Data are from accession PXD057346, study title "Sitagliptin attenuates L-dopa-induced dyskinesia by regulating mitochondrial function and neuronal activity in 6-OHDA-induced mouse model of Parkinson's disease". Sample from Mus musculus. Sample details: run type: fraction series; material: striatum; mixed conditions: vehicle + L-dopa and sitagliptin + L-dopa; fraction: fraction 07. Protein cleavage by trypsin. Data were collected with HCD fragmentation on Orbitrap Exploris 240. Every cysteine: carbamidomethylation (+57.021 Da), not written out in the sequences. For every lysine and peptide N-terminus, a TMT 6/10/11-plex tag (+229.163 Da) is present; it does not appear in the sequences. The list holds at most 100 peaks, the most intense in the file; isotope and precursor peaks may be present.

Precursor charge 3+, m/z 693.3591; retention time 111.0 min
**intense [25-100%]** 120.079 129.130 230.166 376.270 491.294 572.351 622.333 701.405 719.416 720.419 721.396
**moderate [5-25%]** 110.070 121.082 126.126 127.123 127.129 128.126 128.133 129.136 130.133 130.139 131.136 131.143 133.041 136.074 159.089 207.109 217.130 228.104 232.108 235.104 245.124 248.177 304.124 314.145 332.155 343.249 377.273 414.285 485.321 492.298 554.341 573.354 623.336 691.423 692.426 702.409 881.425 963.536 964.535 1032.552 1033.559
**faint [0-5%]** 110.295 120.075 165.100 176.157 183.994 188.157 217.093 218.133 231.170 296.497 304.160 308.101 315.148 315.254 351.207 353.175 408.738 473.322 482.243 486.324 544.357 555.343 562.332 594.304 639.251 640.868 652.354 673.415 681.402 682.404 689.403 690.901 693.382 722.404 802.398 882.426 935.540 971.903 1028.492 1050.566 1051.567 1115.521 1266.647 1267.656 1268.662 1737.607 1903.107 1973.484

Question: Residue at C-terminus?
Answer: Lysine, symbol K.

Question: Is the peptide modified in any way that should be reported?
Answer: No, nothing to report.

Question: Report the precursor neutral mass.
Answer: That works out to 2077.055 Da: (m/z − 1.00728) × 3.

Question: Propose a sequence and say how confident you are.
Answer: IAASFPFSFCVMDK - almost certain

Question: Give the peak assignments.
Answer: {"719.416": "b_5", "120.079": "imm(F)", "622.333": "y_3", "572.351": "b_4", "376.270": "y_1", "230.166": "intact tag", "491.294": "y_2", "129.130": "reporter", "701.405": "b_5-H2O", "720.419": "b_5 13C", "721.396": "y_4", "554.341": "b_4-H2O", "129.136": "reporter", "130.139": "reporter", "131.136": "reporter", "127.129": "reporter", "691.423": "a_5", "485.321": "b_3", "314.145": "int(SFP-H2O)", "128.133": "reporter", "130.133": "reporter", "128.126": "reporter", "573.354": "b_4 13C", "126.126": "reporter", "217.130": "int(FP-CO)", "414.285": "b_2", "133.041": "imm(C(cam))", "623.336": "y_3 13C", "131.143": "reporter", "881.425": "y_5", "332.155": "int(SFP)", "1032.552": "b_8-H2O", "963.536": "b_7", "127.123": "reporter", "245.124": "int(FP)", "702.409": "b_5-H2O 13C", "692.426": "a_5 13C", "964.535": "b_7 13C", "343.249": "b_1", "121.082": "imm(F) 13C", "377.273": "y_1 13C", "207.109": "int(SF-CO)", "492.298": "y_2 13C", "1033.559": "b_8-H2O 13C", "235.104": "int(SF)", "1028.492": "y_6", "315.254": "a_1", "1050.566": "b_8", "722.404": "y_4 13C", "544.357": "a_4", "486.324": "b_3 13C", "1051.567": "b_8 13C", "1115.521": "y_7", "882.426": "y_5 13C", "555.343": "b_4-H2O 13C", "217.093": "int(SF-H2O)", "935.540": "a_7", "231.170": "intact tag 13C", "308.101": "int(FC)", "218.133": "int(FP-CO) 13C", "315.148": "int(SFP-H2O) 13C", "639.251": "int(PFSFC)"}

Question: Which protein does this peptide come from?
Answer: RAS guanyl-releasing protein 1 (Rasgrp1, Q9Z1S3), residues 498 to 511.